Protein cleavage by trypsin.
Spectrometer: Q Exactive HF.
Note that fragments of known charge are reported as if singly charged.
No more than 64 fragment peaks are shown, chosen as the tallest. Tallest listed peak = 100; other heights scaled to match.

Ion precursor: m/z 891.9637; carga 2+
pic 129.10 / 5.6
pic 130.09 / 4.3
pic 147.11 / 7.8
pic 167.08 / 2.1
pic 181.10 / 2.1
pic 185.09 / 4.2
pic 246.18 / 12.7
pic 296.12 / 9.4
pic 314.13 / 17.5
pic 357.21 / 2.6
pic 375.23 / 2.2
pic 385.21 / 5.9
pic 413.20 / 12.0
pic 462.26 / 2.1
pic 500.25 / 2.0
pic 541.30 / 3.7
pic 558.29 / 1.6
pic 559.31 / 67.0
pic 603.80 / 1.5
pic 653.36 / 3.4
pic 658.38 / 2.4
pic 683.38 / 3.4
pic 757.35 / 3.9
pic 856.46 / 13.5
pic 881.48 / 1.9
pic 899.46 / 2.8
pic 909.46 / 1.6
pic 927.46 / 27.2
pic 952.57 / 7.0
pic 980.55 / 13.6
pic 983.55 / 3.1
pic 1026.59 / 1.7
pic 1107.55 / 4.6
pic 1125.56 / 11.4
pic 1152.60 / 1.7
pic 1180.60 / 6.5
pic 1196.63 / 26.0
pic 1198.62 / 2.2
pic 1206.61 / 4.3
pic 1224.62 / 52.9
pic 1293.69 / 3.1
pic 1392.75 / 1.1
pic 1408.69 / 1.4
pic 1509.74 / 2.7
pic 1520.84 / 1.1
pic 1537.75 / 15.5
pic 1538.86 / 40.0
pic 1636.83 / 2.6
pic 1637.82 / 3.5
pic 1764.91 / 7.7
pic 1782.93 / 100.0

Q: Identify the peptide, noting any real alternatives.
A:
1. EDVRQEVAPTVPSEVK	0.99

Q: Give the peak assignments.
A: 1782.93 -> precursor, 559.31 -> y5, 1224.62 -> b11, 1538.86 -> y14, 927.46 -> b8, 1196.63 -> a11, 314.13 -> internal PSE, 1537.75 -> b14, 246.18 -> y2, 413.20 -> internal VPSE, 1125.56 -> b10, 296.12 -> internal PSE-H2O, 147.11 -> y1, 385.21 -> internal TVPS, 129.10 -> y1-H2O, 1107.55 -> b10-H2O, 130.09 -> y1-NH3, 1206.61 -> b11-H2O, 185.09 -> internal PS, 757.35 -> b6, 541.30 -> y5-H2O, 1637.82 -> b15 iso1, 899.46 -> a8, 357.21 -> y3-H2O, 1636.83 -> b15, 658.38 -> y6, 375.23 -> y3, 167.08 -> internal PS-H2O, 462.26 -> y4, 500.25 -> b4, 1026.59 -> y10, 909.46 -> b8-H2O, 603.80 -> b11-H2O^2, 1408.69 -> b13, 1520.84 -> y14-H2O